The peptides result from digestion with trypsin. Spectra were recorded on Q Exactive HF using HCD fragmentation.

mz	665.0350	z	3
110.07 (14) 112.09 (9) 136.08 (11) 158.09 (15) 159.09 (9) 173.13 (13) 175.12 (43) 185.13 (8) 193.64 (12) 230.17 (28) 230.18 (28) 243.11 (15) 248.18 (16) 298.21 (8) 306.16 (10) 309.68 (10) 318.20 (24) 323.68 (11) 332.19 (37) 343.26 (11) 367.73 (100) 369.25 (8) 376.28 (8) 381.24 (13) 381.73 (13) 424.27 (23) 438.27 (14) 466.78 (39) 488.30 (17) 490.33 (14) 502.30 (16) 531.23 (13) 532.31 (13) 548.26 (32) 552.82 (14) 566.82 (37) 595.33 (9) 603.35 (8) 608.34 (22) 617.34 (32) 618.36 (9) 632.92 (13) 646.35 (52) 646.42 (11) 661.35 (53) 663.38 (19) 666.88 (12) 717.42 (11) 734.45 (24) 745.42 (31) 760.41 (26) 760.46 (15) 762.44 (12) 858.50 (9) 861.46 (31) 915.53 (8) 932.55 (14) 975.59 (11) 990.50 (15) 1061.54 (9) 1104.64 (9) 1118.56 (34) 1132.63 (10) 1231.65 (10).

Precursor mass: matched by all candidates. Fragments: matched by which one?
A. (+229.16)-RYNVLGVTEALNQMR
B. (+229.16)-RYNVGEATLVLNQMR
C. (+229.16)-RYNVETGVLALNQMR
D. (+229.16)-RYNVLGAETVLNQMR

Answer: D, (+229.16)-RYNVLGAETVLNQMR. Matches among the b and y ions: 16 for A, 13 for B, 11 for C and 23 for D.

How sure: near certain, 99%
Annotated peaks: 661.35 = y5; 646.35 = b3-NH3; 175.12 = y1; 466.78 = b6^2+; 566.82 = b8^2+; 332.19 = b3^2+; 1118.56 = y10; 617.34 = b9^2+; 548.26 = y4; 745.42 = b4-NH3; 861.46 = y7; 230.17 = cleaved tag; 760.41 = y6; 734.45 = a4; 608.34 = b9-H2O^2+; 663.38 = b3; 502.30 = b7^2+; 158.09 = y1-NH3; 990.50 = y8; 243.11 = int NQ; 438.27 = b5^2+; 932.55 = b6; 531.23 = y4-NH3; 532.31 = b2-NH3; 381.73 = b4^2+; 762.44 = b4; 666.88 = b10^2+; 193.64 = b1^2+; 136.08 = imm. Y; 323.68 = b3-NH3^2+; 1132.63 = b8; 306.16 = y2; 1231.65 = y11; 858.50 = b5-NH3; 1061.54 = y9; 112.09 = imm. R-NH3; 1104.64 = a8; 915.53 = b6-NH3